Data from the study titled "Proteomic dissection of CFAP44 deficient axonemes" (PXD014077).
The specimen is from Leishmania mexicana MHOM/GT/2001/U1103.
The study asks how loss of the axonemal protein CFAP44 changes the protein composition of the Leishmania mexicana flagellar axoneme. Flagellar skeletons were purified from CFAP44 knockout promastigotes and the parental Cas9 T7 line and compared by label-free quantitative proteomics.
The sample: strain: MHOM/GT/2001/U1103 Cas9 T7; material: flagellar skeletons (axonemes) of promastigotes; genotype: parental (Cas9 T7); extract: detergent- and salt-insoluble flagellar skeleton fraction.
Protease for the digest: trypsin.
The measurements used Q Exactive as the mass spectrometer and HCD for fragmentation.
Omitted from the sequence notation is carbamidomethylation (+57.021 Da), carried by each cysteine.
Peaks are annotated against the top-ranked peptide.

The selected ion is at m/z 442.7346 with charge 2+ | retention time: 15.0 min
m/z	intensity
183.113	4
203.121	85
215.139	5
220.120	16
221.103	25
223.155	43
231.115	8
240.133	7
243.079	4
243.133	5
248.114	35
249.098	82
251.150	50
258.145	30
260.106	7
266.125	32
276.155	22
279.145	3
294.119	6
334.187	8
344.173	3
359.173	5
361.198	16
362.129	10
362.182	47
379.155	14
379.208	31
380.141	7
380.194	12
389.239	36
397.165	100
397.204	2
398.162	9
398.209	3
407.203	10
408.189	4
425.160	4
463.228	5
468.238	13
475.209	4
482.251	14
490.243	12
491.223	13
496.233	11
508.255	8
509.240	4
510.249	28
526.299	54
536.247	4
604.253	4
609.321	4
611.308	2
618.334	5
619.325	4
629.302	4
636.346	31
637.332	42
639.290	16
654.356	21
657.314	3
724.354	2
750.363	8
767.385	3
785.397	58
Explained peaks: 276.155 -> y2 +EK, 389.239 -> y3 +I, 526.299 -> y4 +H, 654.356 -> y5 +Q, 785.397 -> y6 +M, 231.115 -> b2 +VM, 359.173 -> b3 +Q, 496.233 -> b4 +H, 609.321 -> b5 +I, 258.145 -> y2-H2O, 636.346 -> y5-H2O, 637.332 -> y5-NH3, 767.385 -> y6-H2O, 203.121 -> a2, 468.238 -> a4, 362.182 -> int HIE-H2O, 379.208 -> int QHI, 380.194 -> int HIE, 397.165 -> int MQH, 510.249 -> int MQHI
Best candidate: VMQHIEK
Conf.: 0.90
PTMs: none
Formula: C38H65N11O11S
Monoisotopic mass: 883.4586 Da
Error: -4.4 ppm
Matched intensity: 55%
Cleavages seen: 5 of 6
Protein match: Uncharacterized protein (LMXM_34_3720, E9B6Q0)
Organism: Leishmania mexicana
Stretches of unproven order: E6-K7